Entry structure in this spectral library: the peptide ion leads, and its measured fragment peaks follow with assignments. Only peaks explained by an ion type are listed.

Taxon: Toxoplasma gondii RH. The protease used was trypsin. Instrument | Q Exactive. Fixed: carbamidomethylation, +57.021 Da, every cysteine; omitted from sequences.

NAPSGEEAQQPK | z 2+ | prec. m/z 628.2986
[129.1022, 10] = y1-H2O;
[147.1124, 12] = y1;
[157.0970, 53] = internal-PS-CO;
[158.0923, 223] = a2;
[185.0920, 83] = internal-PS;
[186.0871, 109] = b2;
[224.1028, 19] = internal-PSG-H2O;
[226.1552, 18] = y2-H2O;
[242.1130, 15] = internal-PSG;
[244.1654, 105] = y2;
[266.1126, 11] = b3-NH3;
[283.1398, 38] = b3;
[354.2139, 16] = y3-H2O;
[355.1965, 19] = y3-NH3;
[371.1556, 41] = internal-PSGE;
[372.2233, 21] = y3;
[500.1983, 21] = internal-PSGEE;
[500.2820, 19] = y4;
[526.7542, 56] = y10-H2O 2+;
[527.2489, 32] = y10-NH3 2+;
[535.7589, 1000] = y10 2+;
[571.3160, 38] = y5;
[700.3634, 60] = y6;
[829.4047, 29] = y7;
[886.4247, 154] = y8;
[955.4525, 17] = y9-H2O;
[973.4565, 190] = y9;
[1070.5096, 253] = y10
Match confidence: near certain

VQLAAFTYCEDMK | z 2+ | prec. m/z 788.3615
[101.0712, 23] = immonium Q;
[120.0811, 41] = immonium F;
[129.1022, 60] = y1-H2O;
[130.0864, 14] = y1-NH3;
[136.0755, 30] = immonium Y;
[147.1121, 53] = y1;
[157.1338, 29] = internal-LA-CO;
[185.1284, 70] = internal-LA;
[200.1395, 46] = a2;
[211.1075, 244] = b2-NH3;
[214.1548, 36] = internal-QL-CO;
[228.1342, 1000] = b2;
[242.1490, 73] = internal-QL;
[256.1659, 54] = internal-LAA;
[278.1532, 75] = y2;
[313.1868, 61] = internal-QLA;
[324.0993, 11] = internal-YC;
[324.1891, 15] = b3-NH3;
[341.2178, 284] = b3;
[384.2223, 45] = internal-QLAA;
[393.1779, 46] = y3;
[395.2291, 28] = b4-NH3;
[405.1072, 38] = internal-CED;
[412.2549, 64] = b4;
[483.2925, 27] = b5;
[522.2197, 44] = y4;
[568.1720, 40] = internal-YCED;
[682.2503, 157] = y5;
[729.8184, 24] = y12-H2O 2+;
[845.3173, 155] = y6;
[946.3644, 253] = y7;
[1075.4149, 28] = y8-H2O;
[1093.4326, 351] = y8;
[1164.4674, 340] = y9;
[1235.5074, 324] = y10;
[1348.5907, 323] = y11
Match confidence: near certain